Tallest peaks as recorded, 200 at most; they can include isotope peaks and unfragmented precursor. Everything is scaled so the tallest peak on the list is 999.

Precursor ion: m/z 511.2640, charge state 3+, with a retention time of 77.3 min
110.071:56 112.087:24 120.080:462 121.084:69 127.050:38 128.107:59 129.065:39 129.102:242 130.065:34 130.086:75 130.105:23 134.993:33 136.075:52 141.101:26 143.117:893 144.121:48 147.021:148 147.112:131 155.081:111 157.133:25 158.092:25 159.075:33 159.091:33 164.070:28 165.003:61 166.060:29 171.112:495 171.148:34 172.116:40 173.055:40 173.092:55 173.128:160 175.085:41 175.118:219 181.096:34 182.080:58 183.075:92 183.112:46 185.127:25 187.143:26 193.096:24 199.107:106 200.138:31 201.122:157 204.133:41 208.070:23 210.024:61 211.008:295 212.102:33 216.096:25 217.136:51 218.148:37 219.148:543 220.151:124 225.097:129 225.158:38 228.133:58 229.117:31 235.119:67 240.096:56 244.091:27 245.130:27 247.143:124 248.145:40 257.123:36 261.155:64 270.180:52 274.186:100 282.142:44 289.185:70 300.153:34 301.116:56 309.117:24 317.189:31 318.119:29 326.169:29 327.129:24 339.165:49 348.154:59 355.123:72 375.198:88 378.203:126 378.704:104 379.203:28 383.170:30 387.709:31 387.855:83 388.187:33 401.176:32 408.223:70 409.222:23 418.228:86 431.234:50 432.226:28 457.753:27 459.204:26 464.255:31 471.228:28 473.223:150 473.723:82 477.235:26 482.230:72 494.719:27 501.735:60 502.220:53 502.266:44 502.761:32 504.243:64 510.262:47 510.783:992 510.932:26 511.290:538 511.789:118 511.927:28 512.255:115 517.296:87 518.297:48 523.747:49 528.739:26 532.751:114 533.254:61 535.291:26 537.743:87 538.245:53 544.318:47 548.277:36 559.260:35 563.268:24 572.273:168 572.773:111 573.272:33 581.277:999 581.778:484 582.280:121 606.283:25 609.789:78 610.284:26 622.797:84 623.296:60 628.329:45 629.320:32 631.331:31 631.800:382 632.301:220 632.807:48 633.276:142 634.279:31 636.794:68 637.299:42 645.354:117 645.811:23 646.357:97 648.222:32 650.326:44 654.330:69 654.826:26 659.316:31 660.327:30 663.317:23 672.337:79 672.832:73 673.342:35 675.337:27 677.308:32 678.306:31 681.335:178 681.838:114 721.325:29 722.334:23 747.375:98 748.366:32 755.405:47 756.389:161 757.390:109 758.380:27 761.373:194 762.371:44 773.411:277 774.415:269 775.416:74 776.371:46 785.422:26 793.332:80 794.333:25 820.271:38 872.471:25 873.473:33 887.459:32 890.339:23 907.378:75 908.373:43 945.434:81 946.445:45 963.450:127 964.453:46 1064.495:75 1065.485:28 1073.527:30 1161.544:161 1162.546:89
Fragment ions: 112.087: immonium R-NH3, 143.117: a2, 144.121: a2 M+1, 158.092: y1-NH3, 159.091: immonium W, 171.112: b2, 172.116: b2 M+1, 173.128: internal-VT-CO, 175.118: y1, 181.096: internal-TP-H2O, 183.112: internal-VT-H2O, 199.107: internal-TP, 201.122: internal-VT, 270.180: b3, 282.142: internal-TPT-H2O, 300.153: internal-TPT, 375.198: y3, 473.223: y7-H2O 2+, 473.723: y7-H2O 2+ M+1, 482.230: y7 2+, 504.243: y4, 523.747: y8-H2O 2+, 532.751: y8 2+, 533.254: y8 2+ M+1, 572.273: y9-H2O 2+, 572.773: y9-H2O 2+ M+1, 573.272: y9-H2O 2+ M+2, 581.277: y9 2+, 581.778: y9 2+ M+1, 582.280: y9 2+ M+2, 622.797: y10-H2O 2+, 623.296: y10-H2O 2+ M+1, 631.800: y10 2+, 632.301: y10 2+ M+1, 632.807: y10 2+ M+2, 633.276: y5, 634.279: y5 M+1, 672.337: y11-H2O 2+, 681.335: y11 2+, 681.838: y11 2+ M+1, 761.373: y6, 762.371: y6 M+1, 945.434: y7-H2O, 946.445: y7-H2O M+1, 963.450: y7, 964.453: y7 M+1, 1064.495: y8, 1161.544: y9, 1162.546: y9 M+1
Assignment: AVVTPTW[Oxidation]KEEAER, 0.75
Precursor neutral mass: 1530.770 Da

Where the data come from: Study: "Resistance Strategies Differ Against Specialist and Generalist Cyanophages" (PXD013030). The proteins had been digested by trypsin. MS2 spectra: HCD, acquired on Q Exactive.